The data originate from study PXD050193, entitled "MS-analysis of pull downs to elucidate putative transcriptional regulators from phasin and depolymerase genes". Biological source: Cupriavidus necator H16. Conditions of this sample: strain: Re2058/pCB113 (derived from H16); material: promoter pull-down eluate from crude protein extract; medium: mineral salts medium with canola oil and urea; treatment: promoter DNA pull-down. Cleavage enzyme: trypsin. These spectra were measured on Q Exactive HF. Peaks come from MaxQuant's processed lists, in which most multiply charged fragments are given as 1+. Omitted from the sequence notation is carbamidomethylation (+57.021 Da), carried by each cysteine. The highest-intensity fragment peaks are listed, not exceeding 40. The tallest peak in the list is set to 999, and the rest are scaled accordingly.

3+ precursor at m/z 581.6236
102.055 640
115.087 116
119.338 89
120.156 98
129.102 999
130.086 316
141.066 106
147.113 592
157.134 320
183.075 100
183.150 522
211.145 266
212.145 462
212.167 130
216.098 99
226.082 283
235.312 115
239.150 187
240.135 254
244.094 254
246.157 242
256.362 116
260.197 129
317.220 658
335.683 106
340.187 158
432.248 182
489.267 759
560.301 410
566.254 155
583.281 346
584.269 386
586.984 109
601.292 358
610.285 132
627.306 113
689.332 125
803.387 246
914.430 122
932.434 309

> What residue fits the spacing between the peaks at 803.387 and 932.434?
The residue mass of glutamate (E) is 129.043, which matches the gap of 129.047.

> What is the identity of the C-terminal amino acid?
K, lysine.

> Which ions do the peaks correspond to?
102.06,immonium E
129.10,y1-H2O
130.09,y1-NH3
147.11,y1
183.15,internal-PI-CO
211.15,internal-PI
216.10,internal-EN-CO
226.08,internal-EN-H2O
239.15,b2-H2O
240.14,b2-NH3
244.09,internal-EN
260.20,y2
317.22,y3
340.19,internal-PIE
432.25,y4
489.27,y5
560.30,y6
583.28,b6-H2O
584.27,b6-NH3
601.29,b6
803.39,y8
914.43,y9-H2O
932.43,y9

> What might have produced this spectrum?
{"QKGTDAPIENEAGN(+0.98)GLK": "99%"}

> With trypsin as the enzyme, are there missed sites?
1 found, after K2.

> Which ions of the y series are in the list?
y1, y2, y3, y4, y5, y6, y8 and y9.